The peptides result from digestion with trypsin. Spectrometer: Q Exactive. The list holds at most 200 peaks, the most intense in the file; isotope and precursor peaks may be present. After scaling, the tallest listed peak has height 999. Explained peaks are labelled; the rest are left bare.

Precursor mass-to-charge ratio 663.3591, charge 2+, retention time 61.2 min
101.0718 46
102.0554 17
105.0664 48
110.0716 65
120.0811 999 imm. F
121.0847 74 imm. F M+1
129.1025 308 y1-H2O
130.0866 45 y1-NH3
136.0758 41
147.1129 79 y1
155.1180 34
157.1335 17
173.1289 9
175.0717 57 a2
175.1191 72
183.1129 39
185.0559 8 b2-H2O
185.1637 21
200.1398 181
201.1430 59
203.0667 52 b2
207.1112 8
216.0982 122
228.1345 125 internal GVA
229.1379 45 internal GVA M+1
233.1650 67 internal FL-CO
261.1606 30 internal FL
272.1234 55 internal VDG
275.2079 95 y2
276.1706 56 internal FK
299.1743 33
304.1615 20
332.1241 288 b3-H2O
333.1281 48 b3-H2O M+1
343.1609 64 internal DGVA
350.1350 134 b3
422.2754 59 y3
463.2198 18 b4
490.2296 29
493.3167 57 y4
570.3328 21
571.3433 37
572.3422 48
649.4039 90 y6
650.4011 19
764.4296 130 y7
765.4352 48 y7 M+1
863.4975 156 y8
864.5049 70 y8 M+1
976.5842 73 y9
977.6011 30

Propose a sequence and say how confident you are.
DSFLVDGVAFKK (firm)

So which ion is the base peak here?
m/z 120.0811 is identified as imm. F, representing the immonium ion of phenylalanine.

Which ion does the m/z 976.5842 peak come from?
The annotation at m/z 976.5842 is y9, which stands for the last 9 residues (LVDGVAFKK), charge 1+.

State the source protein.
T-complex protein 1 subunit eta (CCT7, Q9SF16), residues 210 to 221.